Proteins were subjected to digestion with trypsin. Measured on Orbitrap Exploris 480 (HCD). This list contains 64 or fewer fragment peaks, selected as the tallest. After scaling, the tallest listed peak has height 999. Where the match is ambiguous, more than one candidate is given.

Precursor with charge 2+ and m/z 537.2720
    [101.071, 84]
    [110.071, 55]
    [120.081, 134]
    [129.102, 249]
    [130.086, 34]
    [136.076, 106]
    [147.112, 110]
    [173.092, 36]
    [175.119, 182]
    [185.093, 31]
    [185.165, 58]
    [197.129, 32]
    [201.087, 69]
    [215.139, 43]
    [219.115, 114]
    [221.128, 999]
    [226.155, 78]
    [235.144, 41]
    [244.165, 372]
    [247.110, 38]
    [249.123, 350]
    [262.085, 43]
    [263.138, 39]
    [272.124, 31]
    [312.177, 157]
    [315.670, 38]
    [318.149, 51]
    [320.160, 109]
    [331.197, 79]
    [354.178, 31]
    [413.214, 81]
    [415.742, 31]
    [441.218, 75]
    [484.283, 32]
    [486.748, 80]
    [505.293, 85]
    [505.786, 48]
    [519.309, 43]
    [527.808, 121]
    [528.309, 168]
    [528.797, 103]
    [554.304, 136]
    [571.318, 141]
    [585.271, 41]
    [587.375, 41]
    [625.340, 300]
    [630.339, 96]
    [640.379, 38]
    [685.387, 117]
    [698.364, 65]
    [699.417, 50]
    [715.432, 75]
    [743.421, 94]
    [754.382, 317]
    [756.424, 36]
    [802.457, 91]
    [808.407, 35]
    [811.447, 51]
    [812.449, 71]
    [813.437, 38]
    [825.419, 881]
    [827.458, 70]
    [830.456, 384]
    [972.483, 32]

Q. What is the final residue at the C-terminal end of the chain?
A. That is arginine (R).

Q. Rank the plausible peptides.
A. TFAEALEHR [very high, 99%]

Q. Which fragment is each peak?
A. 221.128 [a2] | 825.419 [y7] | 249.123 [b2] | 754.382 [y6] | 625.340 [y5] | 175.119 [y1] | 312.177 [y2] | 554.304 [y4] | 120.081 [immonium F] | 320.160 [b3] | 413.214 [y7²⁺] | 486.748 [y8²⁺] | 441.218 [y3] | 201.087 [internal AE] | 110.071 [immonium H] | 173.092 [internal AE-CO] | 972.483 [y8] | 272.124 [internal AEA]
Probable second peptide in the scan: RMTIQLSPK (2+, m/z 537.31): 147.112 [y1] | 244.165 [y2] | 331.197 [y3] | 630.339 [b5] | 743.421 [b6] | 830.456 [b7]